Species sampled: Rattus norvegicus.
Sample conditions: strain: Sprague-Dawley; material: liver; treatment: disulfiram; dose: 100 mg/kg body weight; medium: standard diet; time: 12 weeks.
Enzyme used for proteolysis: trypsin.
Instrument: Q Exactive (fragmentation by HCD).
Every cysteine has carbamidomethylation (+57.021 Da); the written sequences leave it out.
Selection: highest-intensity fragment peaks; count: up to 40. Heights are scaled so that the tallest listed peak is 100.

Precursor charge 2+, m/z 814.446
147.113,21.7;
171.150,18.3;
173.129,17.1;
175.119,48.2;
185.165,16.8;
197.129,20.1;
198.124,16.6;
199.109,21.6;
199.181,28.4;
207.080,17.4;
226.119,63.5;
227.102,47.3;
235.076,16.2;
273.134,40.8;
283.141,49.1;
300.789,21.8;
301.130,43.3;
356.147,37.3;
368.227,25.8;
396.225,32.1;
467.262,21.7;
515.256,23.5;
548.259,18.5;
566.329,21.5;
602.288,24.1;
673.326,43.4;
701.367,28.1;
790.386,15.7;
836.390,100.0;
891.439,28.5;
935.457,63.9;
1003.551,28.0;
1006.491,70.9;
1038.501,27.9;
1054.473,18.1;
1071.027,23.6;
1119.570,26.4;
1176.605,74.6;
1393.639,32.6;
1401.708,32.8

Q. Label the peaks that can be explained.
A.
- y1 +R, 175.119
- y4 +PEN, 515.256
- y5 +S, 602.288
- y6 +A, 673.326
- y7 +Y, 836.390
- y8 +V, 935.457
- y9 +A, 1006.491
- y10 +L, 1119.570
- y11 +G, 1176.605
- y13 +PQ, 1401.708
- y13²⁺, 701.367
- a2, 199.181
- PQ-CO internal, 198.124
- PE-CO internal, 199.109
- PQ internal, 226.119
- PE internal, 227.102
- PQG internal, 283.141
- LPQG internal, 396.225
- PQGLA internal, 467.262
- PQGLAV internal, 566.329

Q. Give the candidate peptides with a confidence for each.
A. {"LLPQGLAVYASPENR": "very high"}
Likely also present: M[Oxidation]SPEEFTEIMNQR, charge 2, m/z 814.36; its peaks: b2 235.076, y4 548.259, y6 790.386, y7 891.439, y8 1038.501, y11 1393.639